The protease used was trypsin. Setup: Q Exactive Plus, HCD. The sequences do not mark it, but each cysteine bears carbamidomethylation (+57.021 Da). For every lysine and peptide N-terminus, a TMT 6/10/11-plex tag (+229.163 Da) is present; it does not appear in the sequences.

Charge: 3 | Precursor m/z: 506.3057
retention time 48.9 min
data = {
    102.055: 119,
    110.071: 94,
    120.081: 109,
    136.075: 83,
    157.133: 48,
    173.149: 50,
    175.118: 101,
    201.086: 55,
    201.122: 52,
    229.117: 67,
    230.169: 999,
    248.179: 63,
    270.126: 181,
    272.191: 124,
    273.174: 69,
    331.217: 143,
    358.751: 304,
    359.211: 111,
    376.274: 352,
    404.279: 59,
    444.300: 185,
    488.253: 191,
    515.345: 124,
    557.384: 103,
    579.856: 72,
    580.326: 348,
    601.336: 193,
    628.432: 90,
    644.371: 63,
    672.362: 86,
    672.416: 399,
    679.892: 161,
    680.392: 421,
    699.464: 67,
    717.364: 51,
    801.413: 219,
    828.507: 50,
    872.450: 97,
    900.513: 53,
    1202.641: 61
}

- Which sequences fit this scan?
  EELAEALRK (prob. 99%)

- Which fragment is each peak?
  102.06 is imm. E, 230.17 is tag ion, 331.22 is a1, 358.75 is y4^2+, 359.21 is b1, 376.27 is y1, 488.25 is b2, 515.35 is y2-NH3, 579.86 is y8^2+, 601.34 is b3, 628.43 is y3-NH3, 699.46 is y4-NH3, 801.41 is b5, 828.51 is y5-NH3, 872.45 is b6

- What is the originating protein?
  DNA replication licensing factor MCM4 (Mcm4, P49717), residues 798 to 806.

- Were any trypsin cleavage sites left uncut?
  missed=1; after R8.